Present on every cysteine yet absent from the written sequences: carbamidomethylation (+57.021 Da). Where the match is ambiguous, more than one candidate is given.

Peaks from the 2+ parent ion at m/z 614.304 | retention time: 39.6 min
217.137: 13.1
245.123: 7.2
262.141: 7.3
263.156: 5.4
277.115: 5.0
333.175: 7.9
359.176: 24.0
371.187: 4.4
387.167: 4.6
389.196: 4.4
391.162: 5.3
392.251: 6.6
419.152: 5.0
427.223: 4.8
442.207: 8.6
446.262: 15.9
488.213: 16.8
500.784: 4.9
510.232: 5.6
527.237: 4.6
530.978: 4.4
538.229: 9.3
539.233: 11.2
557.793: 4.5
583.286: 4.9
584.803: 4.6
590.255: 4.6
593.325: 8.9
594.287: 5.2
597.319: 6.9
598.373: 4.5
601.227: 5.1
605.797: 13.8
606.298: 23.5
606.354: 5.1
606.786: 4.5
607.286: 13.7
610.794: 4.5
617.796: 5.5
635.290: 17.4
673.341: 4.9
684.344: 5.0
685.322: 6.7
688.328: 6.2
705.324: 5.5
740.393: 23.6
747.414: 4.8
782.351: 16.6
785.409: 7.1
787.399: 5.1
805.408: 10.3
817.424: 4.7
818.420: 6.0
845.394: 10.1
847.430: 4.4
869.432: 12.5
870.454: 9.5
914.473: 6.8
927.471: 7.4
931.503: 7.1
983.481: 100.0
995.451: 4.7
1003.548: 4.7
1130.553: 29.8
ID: PFNEFFLADK - confident
Formula: C60H82N12O16; Share of listed intensity explained: 54%; Bond coverage: 8 of 9; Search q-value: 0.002; Neutral mass: 1226.593 Da; Order taken from the database: D9-K10
Peak assignments: a2 = 217.137; y2 = 262.141; internal EF = 277.115; y3 = 333.175; b3 = 359.176; internal FNE = 391.162; y4 = 446.262; b4 = 488.213; internal FNEF = 538.229; y5 = 593.325; precursor-NH3++ = 605.797; a5 = 607.286; b5 = 635.290; y6 = 740.393; b6 = 782.351; y7 = 869.432; y8 = 983.481; y9 = 1130.553

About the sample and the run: organism=Flavobacterium sp. F52. Experimental condition: strain: DSM2064 (UW101); material: whole cells; medium: minimal A medium with xyloglucan. Protease for the digest: trypsin. Measurements were performed with Orbitrap Fusion as the instrument.